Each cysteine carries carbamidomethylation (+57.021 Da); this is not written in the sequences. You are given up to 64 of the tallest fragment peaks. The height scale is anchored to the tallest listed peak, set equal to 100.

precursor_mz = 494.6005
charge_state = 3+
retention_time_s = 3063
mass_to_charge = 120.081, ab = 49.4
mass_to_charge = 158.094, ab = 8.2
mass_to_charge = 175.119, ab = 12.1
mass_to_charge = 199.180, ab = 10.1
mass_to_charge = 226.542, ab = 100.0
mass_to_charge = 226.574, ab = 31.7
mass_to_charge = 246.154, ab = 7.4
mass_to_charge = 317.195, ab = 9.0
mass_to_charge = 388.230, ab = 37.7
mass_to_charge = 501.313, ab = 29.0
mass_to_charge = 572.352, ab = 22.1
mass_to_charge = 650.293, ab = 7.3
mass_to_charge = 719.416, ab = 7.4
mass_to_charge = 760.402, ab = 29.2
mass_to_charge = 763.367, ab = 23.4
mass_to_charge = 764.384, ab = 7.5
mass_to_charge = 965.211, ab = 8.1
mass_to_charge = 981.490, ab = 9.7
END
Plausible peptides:
1) LDRYSQFALAAAR (99%)
Mods: none
Error: +0.7 ppm
Cleavages seen: 7 of 12
Protein: 3-oxoacyl-[acyl-carrier-protein] synthase 2 (SAMN02745226_00606, A0A1M7S6Z7)
Taxon: Fervidobacterium gondwanense
Residues whose order the peaks leave open: L1-Q6
Fragment annotation: y1 at 175.119, y2 at 246.154, y3 at 317.195, y4 at 388.230, y5 at 501.313, y6 at 572.352, y7 at 719.416, b6 at 763.367, b8 at 981.490, y1-NH3 at 158.094, immonium F at 120.081

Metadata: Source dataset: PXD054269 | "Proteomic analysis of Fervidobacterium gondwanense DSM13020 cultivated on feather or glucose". The sample was obtained from Fervidobacterium gondwanense DSM 13020. The sample: strain: DSM 13020; genome: CP126501. Peptides were produced with trypsin as the protease. Acquisition was done on Orbitrap Exploris 480.